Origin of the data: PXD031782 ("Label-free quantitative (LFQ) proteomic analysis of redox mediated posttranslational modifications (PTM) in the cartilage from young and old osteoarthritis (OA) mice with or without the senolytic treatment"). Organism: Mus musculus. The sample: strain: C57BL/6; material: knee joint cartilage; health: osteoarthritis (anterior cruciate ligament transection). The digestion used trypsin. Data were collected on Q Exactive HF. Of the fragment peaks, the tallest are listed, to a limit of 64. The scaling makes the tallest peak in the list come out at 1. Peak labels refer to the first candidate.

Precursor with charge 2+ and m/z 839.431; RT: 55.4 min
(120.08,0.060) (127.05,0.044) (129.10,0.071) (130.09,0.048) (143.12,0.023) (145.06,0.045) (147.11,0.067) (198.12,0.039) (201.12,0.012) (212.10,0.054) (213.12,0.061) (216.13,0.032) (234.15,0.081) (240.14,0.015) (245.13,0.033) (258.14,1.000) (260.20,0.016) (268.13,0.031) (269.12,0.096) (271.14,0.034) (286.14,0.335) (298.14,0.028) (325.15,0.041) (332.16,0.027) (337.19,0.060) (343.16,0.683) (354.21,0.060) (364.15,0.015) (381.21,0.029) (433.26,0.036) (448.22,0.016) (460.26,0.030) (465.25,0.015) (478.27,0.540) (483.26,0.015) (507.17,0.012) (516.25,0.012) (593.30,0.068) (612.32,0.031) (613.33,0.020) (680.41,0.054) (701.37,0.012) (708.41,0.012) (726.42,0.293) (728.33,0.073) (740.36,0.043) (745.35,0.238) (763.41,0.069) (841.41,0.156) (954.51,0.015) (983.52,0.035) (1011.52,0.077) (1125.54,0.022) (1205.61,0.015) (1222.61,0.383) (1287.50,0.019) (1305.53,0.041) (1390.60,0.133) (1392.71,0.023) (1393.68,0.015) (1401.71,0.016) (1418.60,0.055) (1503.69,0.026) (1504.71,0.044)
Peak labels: 147.11 (y1 +K), 234.15 (y2 +S), 381.21 (y3 +F), 478.27 (y4 +P), 593.30 (y5 +D), 740.36 (y6 +F), 841.41 (y7 +T), 954.51 (y8 +L), 1011.52 (y9 +G), 1125.54 (y10 +N), 1222.61 (y11 +P), 1392.71 (y13 +GL), 286.14 (b2 +(cam)-DI), 343.16 (b3 +G), 129.10 (y1-18), 130.09 (y1-17), 216.13 (y2-18), 460.26 (y4-18), 268.13 (b2-18), 325.15 (b3-18), 145.06 (a1), 258.14 (a2), 212.10 (int PN), 245.13 (int PF), 269.12 (int PNG), 332.16 (int PFS), 364.15 (int TFD), 483.26 (int PNGLT), 120.08 (imm. F)
Candidate: (cam)-DIGLPNGLTFDPFSK [low]; else D(cam)IGLPNGLTFDPFSK [very low]
Neutral mass: 1676.847 Da